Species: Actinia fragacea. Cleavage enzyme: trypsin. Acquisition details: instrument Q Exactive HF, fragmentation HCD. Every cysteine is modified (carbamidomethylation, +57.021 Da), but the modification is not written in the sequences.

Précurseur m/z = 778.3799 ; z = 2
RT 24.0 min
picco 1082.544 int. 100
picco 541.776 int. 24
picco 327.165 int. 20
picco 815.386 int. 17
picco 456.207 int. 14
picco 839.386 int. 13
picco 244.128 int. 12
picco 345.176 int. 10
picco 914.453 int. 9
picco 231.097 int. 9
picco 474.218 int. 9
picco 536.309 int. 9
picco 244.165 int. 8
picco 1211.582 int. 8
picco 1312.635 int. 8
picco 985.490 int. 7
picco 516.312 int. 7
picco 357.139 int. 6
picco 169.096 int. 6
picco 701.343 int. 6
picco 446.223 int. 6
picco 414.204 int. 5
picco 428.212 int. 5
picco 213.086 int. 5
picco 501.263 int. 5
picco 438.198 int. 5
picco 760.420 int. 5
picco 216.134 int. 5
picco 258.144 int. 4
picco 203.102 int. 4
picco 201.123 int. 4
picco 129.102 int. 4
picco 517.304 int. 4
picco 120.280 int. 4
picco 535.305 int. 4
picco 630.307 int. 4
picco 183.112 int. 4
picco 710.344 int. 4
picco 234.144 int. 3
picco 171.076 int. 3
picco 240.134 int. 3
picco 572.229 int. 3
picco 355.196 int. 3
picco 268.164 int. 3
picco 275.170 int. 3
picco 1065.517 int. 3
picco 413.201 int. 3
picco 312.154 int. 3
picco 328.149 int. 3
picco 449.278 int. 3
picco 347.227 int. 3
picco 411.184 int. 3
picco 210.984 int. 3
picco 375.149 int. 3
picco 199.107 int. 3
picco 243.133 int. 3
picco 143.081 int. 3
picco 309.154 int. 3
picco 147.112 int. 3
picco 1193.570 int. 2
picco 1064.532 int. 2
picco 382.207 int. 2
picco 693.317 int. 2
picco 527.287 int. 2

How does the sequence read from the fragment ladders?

Neutral precursor mass: 1554.745 Da, from m/z 778.3799 at charge 2+.

In the y series, reading runs from the C-terminus and begins at water plus a proton (19.018):
y1 147.112: +128.094 = K
y2 244.165: +97.053 = P
y4 501.263: +257.098 = tentatively A + W, or C(+57.02) + P, or E + Q, order unknown
y5 630.307: +129.044 = E
y6 701.343: +71.036 = A
y7 815.386: +114.043 = N
y8 914.453: +99.067 = V
y9 985.490: +71.037 = A
y10 1082.544: +97.054 = P
y11 1211.582: +129.038 = E
y12 1312.635: +101.053 = T
Delta mass, final y ion to intact peptide (MH+): 243.12 = tentatively D + K, or G + W, or R + S, order unknown

We read the b series from the N-terminus, starting from a proton (1.007):
b? 244.128: +243.121 = tentatively D + K, or G + W, or R + S, order unknown
b? 345.176: +101.048 = T
b? 474.218: +129.042 = E

Putting the steps together: [243.121]TEPAVNAE[257.098]PK. This is not a full sequence.

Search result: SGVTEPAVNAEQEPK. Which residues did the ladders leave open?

243.121 = SGV (calculated 243.122)
257.098 = QE (calculated 257.101)
The whole peptide comes to 1554.753 Da, against 1554.745 measured.

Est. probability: 0.99
Peak assignments: 1082.54 [y10]; 541.78 [y10++]; 327.17 [b4-H2O]; 815.39 [y7]; 456.21 [b5-H2O]; 244.13 [b3]; 345.18 [b4]; 914.45 [y8]; 231.10 [int TE]; 474.22 [b5]; 244.17 [y2]; 1211.58 [y11]; 1312.64 [y12]; 985.49 [y9]; 169.10 [int PA]; 701.34 [y6]; 446.22 [a5]; 213.09 [int TE-H2O]; 501.26 [y4]; 216.13 [a3]; 258.14 [int GVT]; 203.10 [int TE-CO]; 201.12 [int VT]; 129.10 [y1-H2O]; 630.31 [y5]; 183.11 [int VT-H2O]; 240.13 [int GVT-H2O]; 355.20 [y3-H2O]; 268.16 [int PAV]; 1065.52 [y10-NH3]; 328.15 [int TEP]; 147.11 [y1]; 1193.57 [y11-H2O]; 1064.53 [y10-H2O]; 382.21 [int PAVN]